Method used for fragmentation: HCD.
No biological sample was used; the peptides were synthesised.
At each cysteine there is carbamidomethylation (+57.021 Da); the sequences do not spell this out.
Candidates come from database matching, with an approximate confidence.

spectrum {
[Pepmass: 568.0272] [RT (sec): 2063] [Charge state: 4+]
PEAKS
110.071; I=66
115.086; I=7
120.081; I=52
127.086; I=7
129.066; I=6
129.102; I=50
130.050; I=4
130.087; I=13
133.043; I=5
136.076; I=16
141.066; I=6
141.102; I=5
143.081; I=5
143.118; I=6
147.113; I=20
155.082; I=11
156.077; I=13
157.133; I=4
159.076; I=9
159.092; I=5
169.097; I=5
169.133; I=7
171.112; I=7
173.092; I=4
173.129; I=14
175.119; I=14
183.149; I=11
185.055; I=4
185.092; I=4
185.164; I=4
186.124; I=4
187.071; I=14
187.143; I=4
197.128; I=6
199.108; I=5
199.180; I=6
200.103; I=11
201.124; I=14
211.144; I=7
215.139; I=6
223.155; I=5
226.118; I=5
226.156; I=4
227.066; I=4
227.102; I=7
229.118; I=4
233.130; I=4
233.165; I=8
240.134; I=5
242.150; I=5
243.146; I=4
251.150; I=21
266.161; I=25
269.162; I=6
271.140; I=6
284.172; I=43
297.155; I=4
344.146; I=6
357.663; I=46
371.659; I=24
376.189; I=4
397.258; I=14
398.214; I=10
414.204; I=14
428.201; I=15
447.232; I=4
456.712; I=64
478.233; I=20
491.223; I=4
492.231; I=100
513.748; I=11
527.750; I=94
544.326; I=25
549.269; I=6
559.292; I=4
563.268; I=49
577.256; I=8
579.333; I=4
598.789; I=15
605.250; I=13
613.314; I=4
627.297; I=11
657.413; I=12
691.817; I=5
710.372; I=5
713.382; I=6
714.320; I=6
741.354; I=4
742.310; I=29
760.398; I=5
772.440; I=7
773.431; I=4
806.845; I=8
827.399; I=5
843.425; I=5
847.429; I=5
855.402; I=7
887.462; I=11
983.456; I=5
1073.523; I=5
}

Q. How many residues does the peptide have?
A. 21 amino acid residues.

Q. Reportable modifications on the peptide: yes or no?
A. No, none to report.

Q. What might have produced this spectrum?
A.
  MERGMHLGAAAAGEDDLFLHK (almost certain)

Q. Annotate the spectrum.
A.
imm H: 110.07
internal AA-CO: 115.09
imm F: 120.08
internal GA: 129.07
y1-H2O: 129.10
y1-NH3: 130.09
internal AA: 143.08
internal LG-CO: 143.12
y1: 147.11
internal GE-CO: 159.08
internal LG: 171.11
internal GE: 187.07
internal GAA: 200.10
internal DL-CO: 201.12
internal HL-CO: 223.16
internal DL: 229.12
internal LGA: 242.15
internal HL: 251.15
y2-H2O: 266.16
internal GAAA: 271.14
y2: 284.17
internal DDL: 344.15
b6^2: 371.66
internal DLF: 376.19
y3: 397.26
b7^2: 428.20
b8^2: 456.71
b9^2: 492.23
b10^2: 527.75
y4: 544.33
b11^2: 563.27
a5: 577.26
b12^2: 598.79
b5: 605.25
b13^2: 627.30
y5: 657.41
b14^2: 691.82
a6: 714.32
b6: 742.31
y6: 772.44
b16^2: 806.85
a7: 827.40
b7: 855.40
y7: 887.46
b9: 983.46
y9: 1073.52